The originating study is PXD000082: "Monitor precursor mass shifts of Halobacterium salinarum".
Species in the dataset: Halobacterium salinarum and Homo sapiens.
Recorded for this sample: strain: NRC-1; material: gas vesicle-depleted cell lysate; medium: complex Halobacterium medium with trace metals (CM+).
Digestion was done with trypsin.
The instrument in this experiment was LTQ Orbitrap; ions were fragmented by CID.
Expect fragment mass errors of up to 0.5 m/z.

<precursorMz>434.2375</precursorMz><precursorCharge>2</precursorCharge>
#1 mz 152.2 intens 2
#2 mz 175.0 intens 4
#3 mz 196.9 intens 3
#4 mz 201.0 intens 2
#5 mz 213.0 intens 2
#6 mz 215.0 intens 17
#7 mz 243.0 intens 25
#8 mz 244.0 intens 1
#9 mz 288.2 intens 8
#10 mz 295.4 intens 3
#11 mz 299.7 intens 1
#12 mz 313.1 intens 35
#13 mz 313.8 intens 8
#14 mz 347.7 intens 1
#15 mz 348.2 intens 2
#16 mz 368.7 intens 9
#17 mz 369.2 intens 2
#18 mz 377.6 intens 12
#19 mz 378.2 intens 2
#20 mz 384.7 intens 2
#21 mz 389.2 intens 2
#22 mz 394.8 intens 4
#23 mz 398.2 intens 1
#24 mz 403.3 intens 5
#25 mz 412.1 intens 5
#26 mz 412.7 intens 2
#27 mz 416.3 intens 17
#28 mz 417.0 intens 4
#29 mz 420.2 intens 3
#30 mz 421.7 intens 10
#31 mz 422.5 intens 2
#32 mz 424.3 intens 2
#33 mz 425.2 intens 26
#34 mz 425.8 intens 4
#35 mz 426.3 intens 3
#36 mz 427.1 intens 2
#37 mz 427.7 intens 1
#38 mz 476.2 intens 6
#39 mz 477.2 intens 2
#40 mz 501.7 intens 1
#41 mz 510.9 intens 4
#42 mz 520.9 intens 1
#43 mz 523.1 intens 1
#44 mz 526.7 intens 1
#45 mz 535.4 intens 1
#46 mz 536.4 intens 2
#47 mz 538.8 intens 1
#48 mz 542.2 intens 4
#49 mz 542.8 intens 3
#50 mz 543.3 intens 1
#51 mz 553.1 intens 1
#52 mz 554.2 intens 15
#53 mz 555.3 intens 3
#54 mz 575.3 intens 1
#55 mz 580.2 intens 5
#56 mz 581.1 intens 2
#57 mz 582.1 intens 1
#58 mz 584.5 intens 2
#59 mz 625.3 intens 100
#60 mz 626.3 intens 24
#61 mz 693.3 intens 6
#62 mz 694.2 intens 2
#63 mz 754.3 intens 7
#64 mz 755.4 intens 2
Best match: LEAEHLR
P(correct): 99%
Also possible: none found
PTMs: none
Formula: C37H62N12O12
Explained intensity: 63%
Bond coverage: 5 of 6
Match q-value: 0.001
From protein: CopG domain protein (VNG_2163H, Q9HNC1)
Protein positions: 86-92
Measured neutral mass: 866.460 Da
Assigned peaks:
#1 mz 152.2 intens 2 = ?
#2 mz 175.0 intens 4 = y1
#3 mz 196.9 intens 3 = ?
#4 mz 201.0 intens 2 = ?
#5 mz 213.0 intens 2 = ?
#6 mz 215.0 intens 17 = a2
#7 mz 243.0 intens 25 = b2
#8 mz 244.0 intens 1 = ?
#9 mz 288.2 intens 8 = y2
#10 mz 295.4 intens 3 = ?
#11 mz 299.7 intens 1 = ?
#12 mz 313.1 intens 35 = y5²⁺
#13 mz 313.8 intens 8 = ?
#14 mz 347.7 intens 1 = ?
#15 mz 348.2 intens 2 = ?
#16 mz 368.7 intens 9 = y6-H2O²⁺
#17 mz 369.2 intens 2 = ?
#18 mz 377.6 intens 12 = y6²⁺
#19 mz 378.2 intens 2 = ?
#20 mz 384.7 intens 2 = ?
#21 mz 389.2 intens 2 = ?
#22 mz 394.8 intens 4 = ?
#23 mz 398.2 intens 1 = ?
#24 mz 403.3 intens 5 = ?
#25 mz 412.1 intens 5 = ?
#26 mz 412.7 intens 2 = ?
#27 mz 416.3 intens 17 = ?
#28 mz 417.0 intens 4 = ?
#29 mz 420.2 intens 3 = ?
#30 mz 421.7 intens 10 = ?
#31 mz 422.5 intens 2 = ?
#32 mz 424.3 intens 2 = ?
#33 mz 425.2 intens 26 = ?
#34 mz 425.8 intens 4 = ?
#35 mz 426.3 intens 3 = ?
#36 mz 427.1 intens 2 = ?
#37 mz 427.7 intens 1 = ?
#38 mz 476.2 intens 6 = ?
#39 mz 477.2 intens 2 = ?
#40 mz 501.7 intens 1 = ?
#41 mz 510.9 intens 4 = ?
#42 mz 520.9 intens 1 = ?
#43 mz 523.1 intens 1 = ?
#44 mz 526.7 intens 1 = ?
#45 mz 535.4 intens 1 = ?
#46 mz 536.4 intens 2 = ?
#47 mz 538.8 intens 1 = ?
#48 mz 542.2 intens 4 = ?
#49 mz 542.8 intens 3 = ?
#50 mz 543.3 intens 1 = ?
#51 mz 553.1 intens 1 = ?
#52 mz 554.2 intens 15 = y4
#53 mz 555.3 intens 3 = y4+i
#54 mz 575.3 intens 1 = ?
#55 mz 580.2 intens 5 = b5
#56 mz 581.1 intens 2 = b5+i
#57 mz 582.1 intens 1 = ?
#58 mz 584.5 intens 2 = ?
#59 mz 625.3 intens 100 = y5
#60 mz 626.3 intens 24 = y5+i
#61 mz 693.3 intens 6 = b6
#62 mz 694.2 intens 2 = b6+i
#63 mz 754.3 intens 7 = y6
#64 mz 755.4 intens 2 = y6+i